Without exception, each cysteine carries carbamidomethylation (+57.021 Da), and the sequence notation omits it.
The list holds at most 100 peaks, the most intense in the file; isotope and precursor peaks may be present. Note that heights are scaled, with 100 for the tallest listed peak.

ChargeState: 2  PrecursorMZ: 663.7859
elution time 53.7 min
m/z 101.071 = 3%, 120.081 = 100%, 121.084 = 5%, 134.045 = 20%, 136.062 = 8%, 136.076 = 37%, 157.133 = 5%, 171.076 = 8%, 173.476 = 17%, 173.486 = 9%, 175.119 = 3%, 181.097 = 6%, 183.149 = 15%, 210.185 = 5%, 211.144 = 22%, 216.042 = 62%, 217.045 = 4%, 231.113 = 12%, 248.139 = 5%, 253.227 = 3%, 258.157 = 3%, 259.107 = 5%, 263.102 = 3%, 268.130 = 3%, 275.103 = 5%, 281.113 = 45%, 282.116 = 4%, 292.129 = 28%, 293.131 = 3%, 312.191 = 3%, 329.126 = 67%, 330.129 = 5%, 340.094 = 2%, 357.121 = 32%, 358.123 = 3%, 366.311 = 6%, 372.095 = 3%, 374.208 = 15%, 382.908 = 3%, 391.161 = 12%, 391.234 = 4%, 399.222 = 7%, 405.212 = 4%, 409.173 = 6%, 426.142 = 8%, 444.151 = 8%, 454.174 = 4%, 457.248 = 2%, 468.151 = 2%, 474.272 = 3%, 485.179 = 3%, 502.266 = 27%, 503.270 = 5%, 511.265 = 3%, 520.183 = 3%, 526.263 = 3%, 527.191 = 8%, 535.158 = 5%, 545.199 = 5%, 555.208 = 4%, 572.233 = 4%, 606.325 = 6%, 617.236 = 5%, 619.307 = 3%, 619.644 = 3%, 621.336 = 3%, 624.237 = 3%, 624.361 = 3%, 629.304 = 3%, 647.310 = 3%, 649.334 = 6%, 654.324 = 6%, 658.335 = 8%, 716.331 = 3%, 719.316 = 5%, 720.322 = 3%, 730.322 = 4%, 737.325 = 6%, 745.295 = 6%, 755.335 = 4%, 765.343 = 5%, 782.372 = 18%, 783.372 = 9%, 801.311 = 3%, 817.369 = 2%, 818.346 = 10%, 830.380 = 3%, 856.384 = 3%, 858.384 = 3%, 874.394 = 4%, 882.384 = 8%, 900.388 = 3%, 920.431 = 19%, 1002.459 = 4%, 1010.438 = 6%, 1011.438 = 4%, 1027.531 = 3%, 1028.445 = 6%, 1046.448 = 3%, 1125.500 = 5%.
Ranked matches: {"Y(+79.97)LSTPLYQFD": "firm"}
Modified residues: phosphorylation on Y1
Formula: C60H84N11O21P
Error: -0.6 ppm
Intensity explained: 69%
Cleavages seen: 7 of 9
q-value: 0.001
Protein: Cysteine synthase (cysK, A0A9E6ZHN1)
Residues: 299-308
Taxon: Alicyclobacillus acidoterrestris
Order not shown by the fragments: Y1-L2, P5-L6
Assignments:
101.071: imm(Q)
120.081: imm(F)
121.084: imm(F) isotope
134.045: y(1)
136.076: imm(Y)
183.149: internal PL-28
211.144: internal PL
216.042: a(1)
217.045: a(1) isotope
263.102: y(2)-18
281.113: y(2)
282.116: y(2) isotope
292.129: internal YQ
293.131: internal YQ isotope
312.191: internal TPL
329.126: a(2)
330.129: a(2) isotope
357.121: b(2)
358.123: b(2) isotope
374.208: internal PLY
391.161: y(3)-18
399.222: internal LSTP
405.212: internal LYQ
409.173: y(3)
426.142: b(3)-18
444.151: b(3)
502.266: internal PLYQ
503.270: internal PLYQ isotope
527.191: b(4)-18
545.199: b(4)
555.208: y(4)-17
572.233: y(4)
624.237: b(5)-18
649.334: internal PLYQF
737.325: b(6)-18
755.335: b(6)
765.343: y(6)-17
782.372: y(6)
783.372: y(6) isotope
900.388: b(7)-18
1028.445: b(8)-18
1046.448: b(8)

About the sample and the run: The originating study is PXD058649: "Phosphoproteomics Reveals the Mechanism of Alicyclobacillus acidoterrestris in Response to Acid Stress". Origin (species): Alicyclobacillus acidoterrestris. The study asks how the juice-spoilage bacterium Alicyclobacillus acidoterrestris responds to acid stress at the level of protein phosphorylation. Log-phase cells were moved into medium at pH 2.0, 2.5, 3.0 or 4.0 (control) for 20 or 60 minutes and analysed by quantitative phosphoproteomics. Sample details: material: cells; medium: AAM medium. The protein sample was treated with trypsin for digestion. Run on Q Exactive HF, fragmented with HCD.